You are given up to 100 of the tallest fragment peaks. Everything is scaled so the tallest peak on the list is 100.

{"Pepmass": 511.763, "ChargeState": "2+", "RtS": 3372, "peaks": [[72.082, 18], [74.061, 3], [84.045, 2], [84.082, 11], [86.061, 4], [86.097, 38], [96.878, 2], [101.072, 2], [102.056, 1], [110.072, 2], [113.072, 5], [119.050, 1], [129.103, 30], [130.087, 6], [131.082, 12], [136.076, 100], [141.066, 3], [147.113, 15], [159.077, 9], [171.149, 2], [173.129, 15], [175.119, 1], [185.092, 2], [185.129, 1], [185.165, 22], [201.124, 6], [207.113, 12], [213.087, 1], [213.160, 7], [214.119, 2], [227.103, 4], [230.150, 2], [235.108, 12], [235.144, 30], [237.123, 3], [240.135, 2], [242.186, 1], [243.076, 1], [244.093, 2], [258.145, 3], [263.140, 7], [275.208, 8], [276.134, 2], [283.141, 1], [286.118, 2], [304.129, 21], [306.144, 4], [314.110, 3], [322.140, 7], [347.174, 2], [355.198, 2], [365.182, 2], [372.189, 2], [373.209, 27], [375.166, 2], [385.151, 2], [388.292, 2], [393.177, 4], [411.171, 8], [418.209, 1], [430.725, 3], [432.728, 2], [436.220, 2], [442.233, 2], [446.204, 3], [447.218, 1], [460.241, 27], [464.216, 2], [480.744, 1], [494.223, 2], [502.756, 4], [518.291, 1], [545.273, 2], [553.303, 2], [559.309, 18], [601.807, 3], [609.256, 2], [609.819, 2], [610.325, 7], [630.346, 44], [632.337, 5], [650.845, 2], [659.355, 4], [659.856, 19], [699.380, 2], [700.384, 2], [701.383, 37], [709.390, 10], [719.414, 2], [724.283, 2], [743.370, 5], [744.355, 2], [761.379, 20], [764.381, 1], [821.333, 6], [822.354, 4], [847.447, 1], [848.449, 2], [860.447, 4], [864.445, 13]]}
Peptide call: GTYAAVSPEK
ID confidence: 99%
Mods: none
Molecular formula: C45H71N11O16
Explained intensity: 60%
Cleavages seen: 7 of 9
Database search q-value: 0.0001
Protein: Aromatic/aminoadipate aminotransferase 1 (ARO8, P53090)
Position in protein: 471-480
Observed mass: 1021.511 Da
Explained peaks: {"immonium Y": 136.08, "y6": 630.35, "y7": 701.38, "y1-H2O": 129.10, "y3": 373.21, "y4": 460.24, "b3-H2O": 304.13, "immonium V": 72.08, "y5": 559.31, "y1": 147.11, "y8": 864.45, "YA-CO internal": 207.11, "YA internal": 235.11, "a2": 131.08, "immonium K-NH3": 84.08, "b2": 159.08, "b3": 322.14, "y1-NH3": 130.09, "b4": 393.18, "parent-H2O++": 502.76, "YAA internal": 306.14, "PE internal": 227.10, "y2-H2O": 258.15, "immonium T": 74.06, "b5-H2O": 446.20, "b2-H2O": 141.07, "y8++": 432.73, "a4": 365.18, "y3-H2O": 355.20, "y4-H2O": 442.23, "immonium E-H2O": 84.05, "a5": 436.22, "b4-H2O": 375.17, "b5": 464.22, "b6-H2O": 545.27, "SP internal": 185.09, "immonium E": 102.06}

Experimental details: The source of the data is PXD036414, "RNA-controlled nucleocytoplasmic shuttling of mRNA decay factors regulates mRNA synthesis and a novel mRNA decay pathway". Source organism: Saccharomyces cerevisiae. Recorded for this sample: treatment: anti-FLAG pull-down (bait Xrn1-FLAG); extract: SDS-PAGE in-gel tryptic digest. Proteins were proteolysed with trypsin. Fragmentation: HCD; instrument: Q Exactive.